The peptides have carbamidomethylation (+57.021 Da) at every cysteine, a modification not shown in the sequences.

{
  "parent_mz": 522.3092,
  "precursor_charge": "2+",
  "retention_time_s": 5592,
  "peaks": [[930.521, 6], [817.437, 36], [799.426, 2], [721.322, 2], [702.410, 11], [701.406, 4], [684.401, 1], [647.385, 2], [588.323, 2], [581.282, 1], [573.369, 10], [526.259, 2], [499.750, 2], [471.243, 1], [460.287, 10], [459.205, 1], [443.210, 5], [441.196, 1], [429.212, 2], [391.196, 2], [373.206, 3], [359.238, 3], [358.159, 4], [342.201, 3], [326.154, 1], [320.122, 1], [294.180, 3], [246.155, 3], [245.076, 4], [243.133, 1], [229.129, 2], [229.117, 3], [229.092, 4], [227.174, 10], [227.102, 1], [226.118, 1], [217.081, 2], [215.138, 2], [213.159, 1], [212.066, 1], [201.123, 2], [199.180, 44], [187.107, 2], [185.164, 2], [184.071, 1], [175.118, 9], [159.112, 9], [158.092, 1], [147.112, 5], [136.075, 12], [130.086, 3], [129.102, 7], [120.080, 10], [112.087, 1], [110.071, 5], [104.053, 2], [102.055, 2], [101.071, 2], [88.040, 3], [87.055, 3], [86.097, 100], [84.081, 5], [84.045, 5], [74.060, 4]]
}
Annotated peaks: 175.118 is y1 +R; 246.155 is y2 +A; 359.238 is y3 +L; 460.287 is y4 +T; 573.369 is y5 +L; 702.410 is y6 +E; 817.437 is y7 +D; 930.521 is y8 +L; 227.174 is b2 +LL; 342.201 is b3 +D; 471.243 is b4 +E; 158.092 is y1-NH3; 229.129 is y2-NH3; 684.401 is y6-H2O; 799.426 is y7-H2O; 199.180 is a2; 201.123 is LD-CO internal; 215.138 is LT internal; 217.081 is DE-CO internal; 229.117 is LD internal; 243.133 is EL internal; 245.076 is DE internal; 358.159 is LDE internal; 459.205 is DELT internal; 74.060 is imm T; 84.045 is imm E-H2O; 86.097 is imm L/I; 88.040 is imm D; 102.055 is imm E; 112.087 is imm R-NH3
Top candidate: LLDELTLAR, probability 0.99
Mods: none; Calculated monoisotopic mass: 1042.6023 Da; Error: +1.5 ppm; Share of listed intensity explained: 72%; Protein: Keratin 15 (krt94, A0A671TYG0); Position in protein: 223-231; Species: Sparus aurata

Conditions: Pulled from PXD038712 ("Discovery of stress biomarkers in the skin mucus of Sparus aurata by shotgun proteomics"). The sample was sourced from Sparus aurata. The sample: material: skin mucus; treatment: hypoxia. Peptides were produced with trypsin as the protease. The instrument in this experiment was Q Exactive.